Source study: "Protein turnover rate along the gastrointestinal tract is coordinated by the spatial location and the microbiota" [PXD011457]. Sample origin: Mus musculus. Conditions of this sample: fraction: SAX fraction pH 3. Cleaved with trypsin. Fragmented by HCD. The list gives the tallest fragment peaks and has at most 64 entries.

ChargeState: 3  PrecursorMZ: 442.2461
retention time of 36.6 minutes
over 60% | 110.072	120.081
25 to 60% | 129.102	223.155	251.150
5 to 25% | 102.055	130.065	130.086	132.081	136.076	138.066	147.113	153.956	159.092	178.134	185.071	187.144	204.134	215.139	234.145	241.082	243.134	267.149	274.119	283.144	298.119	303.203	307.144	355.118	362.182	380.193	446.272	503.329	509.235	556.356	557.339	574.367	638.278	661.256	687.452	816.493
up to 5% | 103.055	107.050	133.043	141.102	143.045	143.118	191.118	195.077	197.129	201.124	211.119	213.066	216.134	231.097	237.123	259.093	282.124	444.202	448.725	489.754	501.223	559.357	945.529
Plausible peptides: {"HLEEEIARLSK": "99%"}
Calculated mass: 1323.7147 Da
Explained intensity: 57%
Bond coverage: 9 of 10
Source protein: Mitofusin-1 (Mfn1, Q811U4)
Order taken from the database: H1-L2
Marked peaks:
E immonium 102.06
H immonium 110.07
y1-H2O 129.10
y1-NH3 130.09
y1 147.11
internal LS 201.12
internal LE-CO 215.14
y2-H2O 216.13
a2 223.16
internal EE-CO 231.10
y2 234.15
internal EE-H2O 241.08
internal LE 243.13
b2 251.15
internal EE 259.09
b3-H2O 362.18
b3 380.19
b8²⁺ 489.75
internal LEEE 501.22
y4 503.33
b4 509.24
y5-H2O 556.36
y5-NH3 557.34
y5 574.37
b5 638.28
y6 687.45
y7 816.49
y8 945.53